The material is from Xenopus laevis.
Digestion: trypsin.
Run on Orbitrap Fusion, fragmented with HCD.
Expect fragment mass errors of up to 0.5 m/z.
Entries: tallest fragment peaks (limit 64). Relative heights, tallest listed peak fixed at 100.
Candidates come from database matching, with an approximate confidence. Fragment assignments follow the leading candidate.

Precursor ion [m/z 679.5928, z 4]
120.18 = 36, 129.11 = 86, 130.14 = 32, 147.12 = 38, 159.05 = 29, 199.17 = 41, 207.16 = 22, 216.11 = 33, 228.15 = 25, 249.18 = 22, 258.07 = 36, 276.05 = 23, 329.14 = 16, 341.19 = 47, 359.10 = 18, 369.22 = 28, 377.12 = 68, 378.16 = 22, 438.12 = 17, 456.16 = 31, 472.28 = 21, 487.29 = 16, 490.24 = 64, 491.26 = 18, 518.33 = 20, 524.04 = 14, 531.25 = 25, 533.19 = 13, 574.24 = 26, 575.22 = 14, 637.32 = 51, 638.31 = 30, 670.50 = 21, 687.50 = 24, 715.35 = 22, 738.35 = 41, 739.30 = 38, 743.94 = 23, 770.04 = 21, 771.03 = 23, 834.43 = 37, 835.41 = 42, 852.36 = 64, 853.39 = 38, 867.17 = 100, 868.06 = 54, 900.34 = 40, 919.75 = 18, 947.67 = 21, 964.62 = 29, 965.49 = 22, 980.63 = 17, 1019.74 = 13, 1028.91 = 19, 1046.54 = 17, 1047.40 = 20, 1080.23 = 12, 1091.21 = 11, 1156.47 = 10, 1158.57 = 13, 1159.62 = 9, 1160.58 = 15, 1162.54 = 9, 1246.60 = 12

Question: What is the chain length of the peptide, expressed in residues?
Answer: Length: 23 residues.

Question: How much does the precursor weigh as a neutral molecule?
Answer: Neutral mass: 2714.342 Da; formula: (m/z − 1.00728) × 4.

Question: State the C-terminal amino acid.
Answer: Lysine (K).

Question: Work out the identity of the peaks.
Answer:
ion	m/z
y1	147.12
y2	276.05
y3	377.12
y4	490.24
y5	637.32
y6	738.35
y7	852.36
y8	965.49
y13^2	770.04
y16^2	964.62
y17^2	1028.91
b9^2	533.19
y1-H2O	129.11
y4-H2O	472.28
y7-NH3	835.41
b4-H2O	369.22
b5-H2O	456.16
b9-H2O	1046.54
b9-NH3	1047.40
b11-H2O	1246.60
b17-H2O^2	980.63
y3-H2O or a4	359.10
y15^2 or b8-NH3	900.34
imm F	120.18
imm W	159.05
y3+i	378.16
y4+i	491.26
y7+i	853.39

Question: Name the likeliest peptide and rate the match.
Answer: ESGLSWKEFLSKDQDINTFITEK - 0.99

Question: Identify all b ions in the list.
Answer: b9.